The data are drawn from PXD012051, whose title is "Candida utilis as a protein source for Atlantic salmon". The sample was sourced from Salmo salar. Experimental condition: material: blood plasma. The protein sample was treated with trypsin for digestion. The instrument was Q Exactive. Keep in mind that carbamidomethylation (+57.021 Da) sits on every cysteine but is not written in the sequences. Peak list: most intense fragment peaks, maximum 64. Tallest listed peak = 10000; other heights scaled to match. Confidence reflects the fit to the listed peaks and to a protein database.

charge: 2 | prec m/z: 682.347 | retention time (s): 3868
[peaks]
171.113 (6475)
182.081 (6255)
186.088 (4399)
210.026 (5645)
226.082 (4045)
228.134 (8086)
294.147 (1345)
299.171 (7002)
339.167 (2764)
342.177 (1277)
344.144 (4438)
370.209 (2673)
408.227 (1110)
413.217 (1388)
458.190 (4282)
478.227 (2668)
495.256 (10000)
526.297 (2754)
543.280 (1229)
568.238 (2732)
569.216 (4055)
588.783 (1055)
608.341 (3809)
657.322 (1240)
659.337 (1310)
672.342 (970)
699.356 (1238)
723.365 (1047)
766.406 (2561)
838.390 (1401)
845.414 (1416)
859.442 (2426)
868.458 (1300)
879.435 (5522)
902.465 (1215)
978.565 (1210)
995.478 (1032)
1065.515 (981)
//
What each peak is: y1 +Y = 182.081 | y4 +KNA = 495.256 | y5 +I = 608.341 | y6 +D = 723.365 | y7 +D = 838.390 | y9 +NL = 1065.515 | b2 +AV = 171.113 | b3 +Q = 299.171 | b4 +N = 413.217 | b5 +L = 526.297 | y4-17 = 478.227 | y10-17(2+) = 588.783 | VQN internal = 342.177 | LDD internal = 344.144 | NLDD internal = 458.190
Best hit: AVQNLDDIKNAY (99%)
Modified residues: none
Formula: C59H94N16O21
Bond coverage: 8 of 11
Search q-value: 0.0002
Neutral mass: 1362.679 Da
Cleavage: one end was not made by the enzyme